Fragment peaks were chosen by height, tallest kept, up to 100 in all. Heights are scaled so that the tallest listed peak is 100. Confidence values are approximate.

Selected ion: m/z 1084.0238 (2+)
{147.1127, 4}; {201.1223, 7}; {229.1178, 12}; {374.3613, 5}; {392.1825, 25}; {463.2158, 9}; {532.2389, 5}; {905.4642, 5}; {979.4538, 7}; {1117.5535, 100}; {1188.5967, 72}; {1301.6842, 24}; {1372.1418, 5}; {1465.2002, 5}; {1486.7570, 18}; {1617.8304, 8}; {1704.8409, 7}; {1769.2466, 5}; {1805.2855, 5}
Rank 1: DLYASMGQIAPDSQIDAMIK, 0.90
Modified residues: none
Bonds covered: 9 of 19
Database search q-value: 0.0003
Precursor neutral mass: 2166.033 Da
Order taken from the database: D1-L2, S5-M6, G7-Q8, P11-D12, S13-I19
Peaks accounted for:
147.1127: y1
905.4642: y8
1117.5535: y10
1188.5967: y11
1301.6842: y12
1486.7570: y14
1704.8409: y16
229.1178: b2
392.1825: b3
463.2158: b4
979.4538: b9
532.2389: b5-H2O
201.1223: a2

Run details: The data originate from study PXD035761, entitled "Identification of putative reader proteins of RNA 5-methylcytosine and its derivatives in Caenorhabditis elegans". This one is from Caenorhabditis elegans. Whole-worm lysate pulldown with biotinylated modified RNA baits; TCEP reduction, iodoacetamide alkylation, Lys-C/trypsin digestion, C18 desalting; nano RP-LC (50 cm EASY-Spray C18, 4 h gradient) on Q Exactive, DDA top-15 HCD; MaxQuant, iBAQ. Sample details: material: whole worm lysate, RNA bait pulldown; time: gravid adult; medium: NGM plates with E. coli HB101. The protease here was trypsin. Analysis was carried out on Q Exactive. Fragment peaks have been charge-reduced to 1+ wherever their charge could be determined.